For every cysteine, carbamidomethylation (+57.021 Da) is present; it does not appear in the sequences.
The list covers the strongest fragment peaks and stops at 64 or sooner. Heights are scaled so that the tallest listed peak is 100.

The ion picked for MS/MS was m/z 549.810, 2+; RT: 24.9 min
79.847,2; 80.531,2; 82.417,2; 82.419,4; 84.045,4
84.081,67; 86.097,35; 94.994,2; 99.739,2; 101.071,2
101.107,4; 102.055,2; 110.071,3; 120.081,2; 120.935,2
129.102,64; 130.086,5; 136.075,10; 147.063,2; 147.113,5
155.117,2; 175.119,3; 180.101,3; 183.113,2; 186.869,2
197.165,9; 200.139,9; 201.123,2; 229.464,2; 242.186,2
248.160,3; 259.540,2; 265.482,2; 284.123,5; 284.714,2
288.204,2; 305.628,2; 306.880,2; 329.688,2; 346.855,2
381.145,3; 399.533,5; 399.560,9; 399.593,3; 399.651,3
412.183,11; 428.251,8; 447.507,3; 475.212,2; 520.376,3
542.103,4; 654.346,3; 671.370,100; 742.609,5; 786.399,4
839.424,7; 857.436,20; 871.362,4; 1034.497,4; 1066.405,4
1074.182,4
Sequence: KIADPGEQIK (99%)
Mods: none
Formula: C48H83N13O16
Monoisotopic mass: 1097.6081 Da
Share of listed intensity explained: 71%
Cleavages seen: 5 of 9
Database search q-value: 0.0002
Organism: Schistosoma mansoni
Precursor neutral mass: 1097.605 Da
Residues the ladder does not order: K1-I2, P5-Q8
Ion assignments: y1+ = 147.113 | y6+ = 671.370 | y7+ = 786.399 | y8+ = 857.436 | b2+ = 242.186 | b4+ = 428.251 | b8+ = 839.424 | y1-H2O+ = 129.102 | y1-NH3+ = 130.086 | y6-NH3+ = 654.346 | a1+ = 101.107 | int(ADP) = 284.123 | int(PGEQ) = 412.183 | E-H2O immonium = 84.045 | K-NH3 immonium = 84.081 | L/I immonium = 86.097 | Q immonium = 101.071 | E immonium = 102.055

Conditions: The sample originates from Schistosoma mansoni. Sample details: material: esophageal fragment of adult worm; time: adult, 45 days after mouse infection. Enzyme used for proteolysis: trypsin. For these measurements the instrument was Q Exactive HF.